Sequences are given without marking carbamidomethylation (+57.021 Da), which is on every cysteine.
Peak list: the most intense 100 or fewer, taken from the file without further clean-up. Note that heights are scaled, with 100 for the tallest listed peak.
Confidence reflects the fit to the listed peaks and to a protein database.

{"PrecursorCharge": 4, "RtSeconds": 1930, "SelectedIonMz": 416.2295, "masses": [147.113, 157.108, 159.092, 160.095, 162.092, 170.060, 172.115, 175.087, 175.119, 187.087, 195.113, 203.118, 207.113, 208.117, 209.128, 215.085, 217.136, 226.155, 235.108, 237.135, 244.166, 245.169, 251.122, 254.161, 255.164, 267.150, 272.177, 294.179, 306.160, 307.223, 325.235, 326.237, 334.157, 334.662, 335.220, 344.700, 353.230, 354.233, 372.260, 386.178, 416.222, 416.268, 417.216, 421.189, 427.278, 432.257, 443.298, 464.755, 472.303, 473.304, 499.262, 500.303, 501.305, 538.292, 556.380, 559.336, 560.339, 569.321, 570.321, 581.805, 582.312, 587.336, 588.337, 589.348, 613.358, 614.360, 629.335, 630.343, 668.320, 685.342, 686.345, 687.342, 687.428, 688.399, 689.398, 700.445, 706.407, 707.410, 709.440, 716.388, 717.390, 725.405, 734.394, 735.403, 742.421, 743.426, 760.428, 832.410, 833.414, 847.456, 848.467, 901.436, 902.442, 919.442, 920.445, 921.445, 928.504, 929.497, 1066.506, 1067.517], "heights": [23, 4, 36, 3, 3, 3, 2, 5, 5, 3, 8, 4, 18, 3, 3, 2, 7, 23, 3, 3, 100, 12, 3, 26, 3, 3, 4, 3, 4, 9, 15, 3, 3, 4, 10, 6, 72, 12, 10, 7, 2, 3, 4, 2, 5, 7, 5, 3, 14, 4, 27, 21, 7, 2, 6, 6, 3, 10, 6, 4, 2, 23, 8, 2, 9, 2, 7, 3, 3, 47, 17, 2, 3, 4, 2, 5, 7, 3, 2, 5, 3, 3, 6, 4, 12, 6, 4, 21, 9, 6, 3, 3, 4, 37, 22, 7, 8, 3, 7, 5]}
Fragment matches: y1 147.113, imm W 159.092, imm W iso1 160.095, int. FS-CO 207.113, int. FS-CO iso1 208.117, y2-H2O 226.155, int. FS 235.108, b2-NH3 237.135, y2 244.166, y2 iso1 245.169, b2 254.161, b2 iso1 255.164, int. FW-CO 306.160, a3 325.235, a3 iso1 326.237, int. FW 334.157, b3-H2O 335.220, b3 353.230, b3 iso1 354.233, int. NRD 386.178, int. SFW 421.189, y7++ 464.755, a4 472.303, a4 iso1 473.304, int. LNRD 499.262, b4 500.303, b4 iso1 501.305, y8++ 538.292, a5 559.336, a5 iso1 560.339, b5-H2O 569.321, b5-H2O iso1 570.321, y9++ 581.805, b5 587.336, b5 iso1 588.337, y5 629.335, y5 iso1 630.343, a6 706.407, a6 iso1 707.410, b6-H2O 716.388, b6-H2O iso1 717.390, y6-NH3 725.405, b6 734.394, b6 iso1 735.403, y6 742.421, y6 iso1 743.426, y7 928.504
Candidate: RPVFSFWLNRDPK
Reliability: very high
Alternative assignments: none close
Mods: none | Intensity explained: 62% | Measured neutral mass: 1660.889 Da

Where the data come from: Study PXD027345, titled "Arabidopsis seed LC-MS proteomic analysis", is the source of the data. The origin of the sample is Arabidopsis thaliana. Protease for the digest: trypsin. Instrument used: Q Exactive HF. Fragmentation used: HCD.